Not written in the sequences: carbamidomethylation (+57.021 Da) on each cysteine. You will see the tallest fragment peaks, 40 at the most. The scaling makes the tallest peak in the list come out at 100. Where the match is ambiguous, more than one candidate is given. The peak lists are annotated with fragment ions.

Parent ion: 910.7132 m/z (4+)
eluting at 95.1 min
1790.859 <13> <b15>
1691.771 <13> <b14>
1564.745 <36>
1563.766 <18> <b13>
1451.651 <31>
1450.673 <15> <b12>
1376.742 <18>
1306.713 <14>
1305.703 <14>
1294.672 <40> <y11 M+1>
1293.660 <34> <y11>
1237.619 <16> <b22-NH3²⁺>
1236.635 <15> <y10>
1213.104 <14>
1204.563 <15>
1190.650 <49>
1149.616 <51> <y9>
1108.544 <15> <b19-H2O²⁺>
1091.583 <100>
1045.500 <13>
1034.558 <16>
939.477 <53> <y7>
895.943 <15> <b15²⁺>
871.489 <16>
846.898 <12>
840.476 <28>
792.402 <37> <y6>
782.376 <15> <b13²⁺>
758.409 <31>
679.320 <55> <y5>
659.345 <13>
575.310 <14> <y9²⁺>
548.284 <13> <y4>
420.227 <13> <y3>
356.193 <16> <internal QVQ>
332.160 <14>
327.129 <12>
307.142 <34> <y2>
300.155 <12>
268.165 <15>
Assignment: FVDNEEDLRNAFIQVQSEVIGSPIFIMQLCK
Confidence: probable
Formula: C162H255N41O50S2; Monoisotopic mass: 3638.8113 Da; Error: +3.4 ppm; Explained intensity: 51%; Backbone bonds with an ion: 13 of 30; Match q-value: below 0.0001; Protein: Acetyl-coa carboxylase (ACC1, B7G7S4); Location: 298-328; Precursor neutral mass: 3638.824 Da; Residues whose order the peaks leave open: F1-F12, Q16-I20, P23-I24, C30-K31

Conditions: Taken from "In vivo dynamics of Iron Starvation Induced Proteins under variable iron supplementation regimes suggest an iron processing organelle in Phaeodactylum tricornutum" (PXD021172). Organism: Phaeodactylum tricornutum. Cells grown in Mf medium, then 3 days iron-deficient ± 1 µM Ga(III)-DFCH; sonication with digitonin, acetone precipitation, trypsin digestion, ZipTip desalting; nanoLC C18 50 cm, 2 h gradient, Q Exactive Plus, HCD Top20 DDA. Sample conditions: material: cells. Enzyme: trypsin. Acquired on Q Exactive Plus.